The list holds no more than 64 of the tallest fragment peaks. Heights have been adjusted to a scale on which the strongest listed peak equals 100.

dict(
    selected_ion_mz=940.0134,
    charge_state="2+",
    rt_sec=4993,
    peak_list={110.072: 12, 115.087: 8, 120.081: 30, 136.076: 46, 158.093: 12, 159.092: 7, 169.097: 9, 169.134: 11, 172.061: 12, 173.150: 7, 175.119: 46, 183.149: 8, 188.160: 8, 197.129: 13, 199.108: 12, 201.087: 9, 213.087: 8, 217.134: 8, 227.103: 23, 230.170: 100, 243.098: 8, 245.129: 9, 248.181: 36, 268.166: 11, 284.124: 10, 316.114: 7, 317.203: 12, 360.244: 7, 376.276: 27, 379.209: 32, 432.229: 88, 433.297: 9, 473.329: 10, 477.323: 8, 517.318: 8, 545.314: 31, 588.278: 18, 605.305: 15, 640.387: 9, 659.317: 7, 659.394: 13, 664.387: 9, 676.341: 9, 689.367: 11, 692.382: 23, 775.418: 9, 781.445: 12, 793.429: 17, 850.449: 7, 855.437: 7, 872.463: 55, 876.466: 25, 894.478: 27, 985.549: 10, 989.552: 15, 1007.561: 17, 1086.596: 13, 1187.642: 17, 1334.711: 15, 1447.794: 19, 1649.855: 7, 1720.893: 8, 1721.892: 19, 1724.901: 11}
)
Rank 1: [TMT6plex]-SDLFTTIPVAPEGFR, near certain, 99%
Molecular formula: C84[13C]4H136N19[15N]O25
Matched intensity: 69%
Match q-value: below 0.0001
Source protein: GTPase Era (era, Q31RX7)
Protein's organism: Synechococcus elongatus
Residues whose order the peaks leave open: P11-E12, G13-F14
Matched peaks:
  175.119 y(1)
  379.209 y(3)
  605.305 y(5)
  676.341 y(6)
  775.418 y(7)
  872.463 y(8)
  985.549 y(9)
  1086.596 y(10)
  1187.642 y(11)
  1334.711 y(12)
  1447.794 y(13)
  317.203 b(1)
  432.229 b(2)
  545.314 b(3)
  692.382 b(4)
  793.429 b(5)
  894.478 b(6)
  1007.561 b(7)
  158.093 y(1)-NH3
  588.278 y(5)-NH3
  659.317 y(6)-NH3
  855.437 y(8)-NH3
  876.466 b(6)-H2O
  989.552 b(7)-H2O
  517.318 a(3)
  664.387 a(4)
  169.097 internal AP
  169.134 internal PV-CO
  197.129 internal PV
  199.108 internal PE-CO
  227.103 internal PE
  268.166 internal PVA
  284.124 internal PEG
  120.081 imm(F)
  230.170 whole tag

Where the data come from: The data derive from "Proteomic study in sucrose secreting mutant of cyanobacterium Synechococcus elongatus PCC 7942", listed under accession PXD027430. Taxon: Synechococcus elongatus PCC 7942 = FACHB-805. Experimental condition: strain: PCC 7942. Proteolysis was carried out with trypsin. Source instrument: Q Exactive HF.